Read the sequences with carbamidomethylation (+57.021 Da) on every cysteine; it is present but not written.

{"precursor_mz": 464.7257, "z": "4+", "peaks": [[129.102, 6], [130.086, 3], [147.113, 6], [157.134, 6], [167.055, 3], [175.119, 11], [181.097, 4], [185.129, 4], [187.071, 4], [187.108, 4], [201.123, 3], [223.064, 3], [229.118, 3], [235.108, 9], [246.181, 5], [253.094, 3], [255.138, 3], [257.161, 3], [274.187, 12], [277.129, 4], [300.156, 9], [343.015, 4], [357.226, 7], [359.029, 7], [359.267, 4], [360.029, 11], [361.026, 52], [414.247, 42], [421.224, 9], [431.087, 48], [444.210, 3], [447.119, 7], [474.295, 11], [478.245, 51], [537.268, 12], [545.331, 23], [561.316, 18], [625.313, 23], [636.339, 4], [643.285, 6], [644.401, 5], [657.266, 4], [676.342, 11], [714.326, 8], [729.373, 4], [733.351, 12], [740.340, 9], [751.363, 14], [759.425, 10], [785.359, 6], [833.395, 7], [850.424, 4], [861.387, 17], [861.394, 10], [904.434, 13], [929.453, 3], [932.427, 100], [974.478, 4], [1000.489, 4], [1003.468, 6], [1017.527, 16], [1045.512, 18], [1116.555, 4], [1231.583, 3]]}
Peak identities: 175.12 y1 | 257.16 y2-17 | 274.19 y2 | 300.16 int IAD | 357.23 y3-64 | 414.25 y4-64 | 421.22 y3 | 478.25 y4 | 561.32 y5-64 | 625.31 y5 | 643.29 b5 | 676.34 y6-64 | 733.35 y13(2+) | 740.34 y6 | 833.40 a7 | 861.39 b7 | 904.43 a8 | 932.43 b8 | 1017.53 a9 | 1045.51 b9 | 1116.56 b10 | 1231.58 b11
Proposed sequence: FKDHDFAAIADFGM[+15.9949]VR [0.99]
Modified residues: oxidation on M14; Elemental formula: C84H122N22O24S; Observed mass: 1854.874 Da; Residues the ladder does not order: F1-D3, H4-D5, F6-A7

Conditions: Taxon: Enterobacter cloacae. Conditions of this sample: strain: ATCC 23355; material: cell lysate; extract: streptavidin enrichment of click-labelled proteins. Proteins were cut into peptides with trypsin. The experiment used Q Exactive Plus as its mass spectrometer. The peak lists were processed by MaxQuant, which moves fragments of known charge to their 1+ m/z.